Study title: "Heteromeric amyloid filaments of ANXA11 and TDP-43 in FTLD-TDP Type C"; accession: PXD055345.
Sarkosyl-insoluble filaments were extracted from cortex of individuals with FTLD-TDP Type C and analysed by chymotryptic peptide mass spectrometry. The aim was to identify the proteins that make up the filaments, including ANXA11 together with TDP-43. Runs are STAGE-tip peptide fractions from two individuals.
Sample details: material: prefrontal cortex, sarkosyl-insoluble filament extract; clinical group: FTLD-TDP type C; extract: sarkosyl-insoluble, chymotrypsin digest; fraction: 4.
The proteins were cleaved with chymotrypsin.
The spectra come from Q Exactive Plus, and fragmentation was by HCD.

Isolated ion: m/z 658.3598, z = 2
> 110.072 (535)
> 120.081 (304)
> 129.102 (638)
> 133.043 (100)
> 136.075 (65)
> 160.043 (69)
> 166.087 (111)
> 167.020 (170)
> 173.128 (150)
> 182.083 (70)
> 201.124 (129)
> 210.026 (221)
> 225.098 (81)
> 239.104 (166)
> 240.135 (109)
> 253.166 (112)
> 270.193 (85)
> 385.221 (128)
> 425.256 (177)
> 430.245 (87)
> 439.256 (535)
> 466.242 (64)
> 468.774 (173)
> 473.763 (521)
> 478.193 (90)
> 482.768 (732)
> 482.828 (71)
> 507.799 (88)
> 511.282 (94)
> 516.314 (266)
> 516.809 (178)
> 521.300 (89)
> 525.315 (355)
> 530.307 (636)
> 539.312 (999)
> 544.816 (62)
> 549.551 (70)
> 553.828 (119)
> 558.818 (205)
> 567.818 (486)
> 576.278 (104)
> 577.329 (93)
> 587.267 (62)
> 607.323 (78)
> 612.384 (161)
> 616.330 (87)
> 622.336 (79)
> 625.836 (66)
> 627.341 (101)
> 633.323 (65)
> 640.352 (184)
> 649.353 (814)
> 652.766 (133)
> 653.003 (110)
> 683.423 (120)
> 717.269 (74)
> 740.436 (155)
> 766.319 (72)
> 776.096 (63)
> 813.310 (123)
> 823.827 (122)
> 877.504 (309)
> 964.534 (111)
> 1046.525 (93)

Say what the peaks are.
| m/z | ion |
|---|---|
| 182.083 | y1 |
| 239.104 | y2 |
| 576.278 | y5 |
| 1046.525 | y10 |
| 270.193 | b2 |
| 385.221 | b3 |
| 612.384 | b5 |
| 683.423 | b6 |
| 740.436 | b7 |
| 877.504 | b8 |
| 439.256 | b8(2+) |
| 964.534 | b9 |
| 482.768 | b9(2+) |
| 539.312 | b10(2+) |
| 567.818 | b11(2+) |
| 253.166 | b2-NH3 |
| 430.245 | b8-H2O(2+) |
| 473.763 | b9-H2O(2+) |
| 530.307 | b10-H2O(2+) |
| 558.818 | b11-H2O(2+) |
| 649.353 | precursor-H2O(2+) |
| 173.128 | internal-SL-CO |
| 201.124 | internal-SL |
| 225.098 | internal-HS |
| 110.072 | immonium H |
| 136.075 | immonium Y |

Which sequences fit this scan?
#1 IRDKVAGHSLGY | 99%

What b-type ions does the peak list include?
b2, b3, b5, b6, b7, b8, b9, b10 and b11.

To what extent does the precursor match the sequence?
From the calculated m/z, 658.3595, an error of +0.5 ppm follows.

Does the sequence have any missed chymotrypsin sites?
1, namely after L10.